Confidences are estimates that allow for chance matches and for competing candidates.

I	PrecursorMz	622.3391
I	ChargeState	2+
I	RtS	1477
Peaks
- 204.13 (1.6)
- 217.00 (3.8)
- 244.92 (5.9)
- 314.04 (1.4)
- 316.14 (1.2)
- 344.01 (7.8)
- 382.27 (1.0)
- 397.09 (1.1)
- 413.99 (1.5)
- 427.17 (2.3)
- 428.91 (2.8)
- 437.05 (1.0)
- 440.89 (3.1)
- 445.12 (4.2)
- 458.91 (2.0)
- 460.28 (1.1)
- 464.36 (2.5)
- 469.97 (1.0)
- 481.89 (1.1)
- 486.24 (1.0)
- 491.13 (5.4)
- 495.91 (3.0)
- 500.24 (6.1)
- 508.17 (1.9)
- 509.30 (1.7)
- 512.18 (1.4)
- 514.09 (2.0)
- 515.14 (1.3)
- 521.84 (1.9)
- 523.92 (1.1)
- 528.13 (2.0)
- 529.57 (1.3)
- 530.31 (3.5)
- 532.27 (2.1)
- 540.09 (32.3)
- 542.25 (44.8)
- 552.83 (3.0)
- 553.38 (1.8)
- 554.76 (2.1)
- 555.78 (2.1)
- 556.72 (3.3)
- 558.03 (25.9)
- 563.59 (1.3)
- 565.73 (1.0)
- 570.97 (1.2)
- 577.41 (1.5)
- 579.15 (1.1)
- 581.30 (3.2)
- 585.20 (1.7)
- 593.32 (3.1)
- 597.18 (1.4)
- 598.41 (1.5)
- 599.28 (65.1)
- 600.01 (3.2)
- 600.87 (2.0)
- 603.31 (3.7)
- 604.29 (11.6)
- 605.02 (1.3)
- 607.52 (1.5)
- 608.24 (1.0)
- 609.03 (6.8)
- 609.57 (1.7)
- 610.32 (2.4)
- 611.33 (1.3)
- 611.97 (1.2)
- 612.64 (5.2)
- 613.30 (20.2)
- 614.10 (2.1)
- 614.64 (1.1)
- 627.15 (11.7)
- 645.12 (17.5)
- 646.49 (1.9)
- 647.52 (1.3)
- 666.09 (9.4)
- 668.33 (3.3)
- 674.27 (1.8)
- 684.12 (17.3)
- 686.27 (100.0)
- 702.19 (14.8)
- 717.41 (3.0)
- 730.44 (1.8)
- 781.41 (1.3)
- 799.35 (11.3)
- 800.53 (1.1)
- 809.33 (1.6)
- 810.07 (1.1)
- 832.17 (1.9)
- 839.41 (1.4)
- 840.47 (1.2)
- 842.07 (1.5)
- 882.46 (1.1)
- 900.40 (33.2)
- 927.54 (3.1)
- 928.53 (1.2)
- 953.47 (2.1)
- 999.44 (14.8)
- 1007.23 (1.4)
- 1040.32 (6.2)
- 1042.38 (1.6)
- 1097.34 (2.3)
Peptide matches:
1. MLVTISGPPGSGK, probability 99%
Modifications: none
Calculated mass: 1242.6642 Da
Protein match: Cytidylate kinase (cmk, Q9HPA5)
Position in protein: 1-13
Species: Halobacterium salinarum
Neutral mass: 1242.664 Da
Stretches of unproven order: T4-I5, P8-G10
Assignments:
542.25 y6
599.28 y7
686.27 y8
900.40 y10
999.44 y11
500.24 y11^2
556.72 y12^2
244.92 b2
344.01 b3
558.03 b5
645.12 b6
702.19 b7
953.47 b10
1040.32 b11
1097.34 b12
581.30 y7-H2O
668.33 y8-H2O
540.09 b5-H2O
627.15 b6-H2O
684.12 b7-H2O
217.00 a2
530.31 a5
799.35 y9 or b8
613.30 parent-H2O^2

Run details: The study's record names Halobacterium salinarum and Homo sapiens. The sample: strain: NRC-1; material: gas vesicle-depleted cell lysate; medium: complex Halobacterium medium with trace metals (CM+). The digesting enzyme was trypsin. The spectra come from LTQ Orbitrap, and fragmentation was by CID. Fragment m/z values are accurate only to about 0.5.